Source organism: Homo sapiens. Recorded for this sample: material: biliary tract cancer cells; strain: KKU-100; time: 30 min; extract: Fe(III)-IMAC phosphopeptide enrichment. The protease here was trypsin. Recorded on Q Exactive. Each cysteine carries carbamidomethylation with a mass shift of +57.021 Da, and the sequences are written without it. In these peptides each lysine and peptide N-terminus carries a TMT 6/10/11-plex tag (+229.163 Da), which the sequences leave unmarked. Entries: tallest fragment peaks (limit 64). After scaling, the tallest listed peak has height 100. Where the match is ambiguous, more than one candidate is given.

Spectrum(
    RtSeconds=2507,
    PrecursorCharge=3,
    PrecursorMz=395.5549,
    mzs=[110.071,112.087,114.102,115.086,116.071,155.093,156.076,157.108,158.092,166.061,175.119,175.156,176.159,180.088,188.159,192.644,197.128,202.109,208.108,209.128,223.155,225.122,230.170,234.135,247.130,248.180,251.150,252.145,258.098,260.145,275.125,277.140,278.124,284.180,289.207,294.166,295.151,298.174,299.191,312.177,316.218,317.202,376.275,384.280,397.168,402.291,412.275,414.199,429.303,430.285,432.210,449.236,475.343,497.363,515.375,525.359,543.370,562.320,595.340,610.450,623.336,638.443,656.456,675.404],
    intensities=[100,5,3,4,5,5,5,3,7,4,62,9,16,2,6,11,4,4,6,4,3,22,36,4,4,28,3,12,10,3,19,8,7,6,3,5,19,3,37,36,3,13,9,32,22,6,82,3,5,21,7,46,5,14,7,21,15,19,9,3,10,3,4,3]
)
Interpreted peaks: [(175.119, "y(1)"), (312.177, "y(2)"), (449.236, "y(3)"), (225.122, "y(3) 2+"), (562.320, "y(4)"), (675.404, "y(5)"), (397.168, "b(1)"), (623.336, "b(3)"), (157.108, "y(1)-H2O"), (158.092, "y(1)-NH3"), (294.166, "y(2)-H2O"), (295.151, "y(2)-NH3"), (432.210, "y(3)-NH3"), (412.275, "b(2)-H3PO4"), (525.359, "b(3)-H3PO4"), (638.443, "b(4)-H3PO4"), (595.340, "a(3)"), (223.155, "int IH-CO"), (247.130, "int HH-CO"), (251.150, "int IH"), (275.125, "int HH"), (110.071, "imm(H)"), (112.087, "imm(R-NH3)"), (230.170, "whole tag")]
Likeliest peptide: S[+79.9663]LIIHHR (0.50); else S[+79.9663]LLLHHR (0.50)